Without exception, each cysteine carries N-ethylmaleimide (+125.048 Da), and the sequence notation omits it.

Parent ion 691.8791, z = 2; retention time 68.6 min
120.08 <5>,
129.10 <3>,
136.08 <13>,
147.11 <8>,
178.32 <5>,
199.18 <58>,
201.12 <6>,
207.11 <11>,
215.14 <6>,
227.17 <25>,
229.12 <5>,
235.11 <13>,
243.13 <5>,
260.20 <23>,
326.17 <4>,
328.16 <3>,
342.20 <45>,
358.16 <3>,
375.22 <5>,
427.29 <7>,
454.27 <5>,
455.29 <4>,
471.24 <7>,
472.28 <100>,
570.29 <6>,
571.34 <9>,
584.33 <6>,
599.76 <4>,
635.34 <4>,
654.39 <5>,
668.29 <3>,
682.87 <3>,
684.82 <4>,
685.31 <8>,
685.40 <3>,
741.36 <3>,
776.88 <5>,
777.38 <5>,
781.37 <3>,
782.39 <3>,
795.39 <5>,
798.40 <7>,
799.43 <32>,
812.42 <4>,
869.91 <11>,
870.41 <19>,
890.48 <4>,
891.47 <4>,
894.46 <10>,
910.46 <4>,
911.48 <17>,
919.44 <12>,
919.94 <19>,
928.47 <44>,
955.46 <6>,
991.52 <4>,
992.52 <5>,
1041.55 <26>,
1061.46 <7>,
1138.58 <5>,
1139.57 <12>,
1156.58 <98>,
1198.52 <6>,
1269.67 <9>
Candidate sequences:
#1 LLDLENNVPDLK, confident
Bonds covered: 10 of 11; Residues the ladder does not order: none
Assignments: y4 472.28, y10 1156.58, a2 199.18, b3 342.20, y8 928.47, y7 799.43, y9 1041.55, b2 227.17, y2 260.20, b8 911.48, b8-NH3 894.46, y5 571.34, y11 1269.67, y1 147.11, internal LDLE 471.24, a4 427.29, internal LD-CO 201.12, b5 584.33, internal LE-CO 215.14, y10-NH3++ 570.29, y10-H2O 1138.58, internal LE 243.13, b9-NH3 iso1 992.52, internal LD 229.12, y4-H2O 454.27, y3 375.22, b7-NH3 795.39, b9-NH3 991.52, b4 455.29, y8-H2O 910.46, internal PDL 326.17, b7 812.42, y11++ 635.34, y1-H2O 129.10, internal DLE 358.16, internal NNV 328.16, precursor-H2O++ 682.87

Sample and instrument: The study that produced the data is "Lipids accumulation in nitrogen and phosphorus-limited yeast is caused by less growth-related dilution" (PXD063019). Organisms in this study: Yarrowia lipolytica and Rhodotorula toruloides. The peptides come from proteins digested with trypsin. Fragmentation by HCD.